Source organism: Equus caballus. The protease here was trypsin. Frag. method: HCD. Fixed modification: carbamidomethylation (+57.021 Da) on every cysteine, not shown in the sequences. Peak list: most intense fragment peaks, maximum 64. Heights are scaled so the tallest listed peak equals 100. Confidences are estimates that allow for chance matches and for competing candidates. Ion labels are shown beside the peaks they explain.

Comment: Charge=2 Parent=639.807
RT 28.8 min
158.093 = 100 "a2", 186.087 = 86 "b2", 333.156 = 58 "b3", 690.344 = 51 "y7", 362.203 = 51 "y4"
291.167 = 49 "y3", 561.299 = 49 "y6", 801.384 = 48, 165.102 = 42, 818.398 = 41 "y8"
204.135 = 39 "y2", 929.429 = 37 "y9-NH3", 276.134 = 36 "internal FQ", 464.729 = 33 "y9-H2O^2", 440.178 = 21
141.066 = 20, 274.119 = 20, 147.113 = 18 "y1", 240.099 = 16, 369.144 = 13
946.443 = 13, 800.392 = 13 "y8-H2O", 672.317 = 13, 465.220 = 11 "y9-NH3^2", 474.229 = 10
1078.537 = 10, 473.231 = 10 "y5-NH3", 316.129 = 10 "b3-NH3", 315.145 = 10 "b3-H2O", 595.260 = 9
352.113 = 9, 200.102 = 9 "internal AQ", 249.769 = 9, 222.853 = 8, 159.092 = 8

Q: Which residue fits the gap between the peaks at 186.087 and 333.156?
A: Observed 147.069, residue mass 147.068, matched to phenylalanine (F).

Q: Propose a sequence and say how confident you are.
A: NAFQQEAQASGK (prob. 99%)

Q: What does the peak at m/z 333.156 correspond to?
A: m/z: 333.156 | Ion: b3 | Description: the first 3 residues (NAF), charge 1+

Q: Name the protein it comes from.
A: Chitotriosidase-1 (CHIT1, F7AJP3), residues 164 to 175; the same sequence is also encoded elsewhere (other genes: 2).

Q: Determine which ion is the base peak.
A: The peak at m/z 158.093 is assigned to a2, which represents the first 2 residues (NA), charge 1+, minus CO.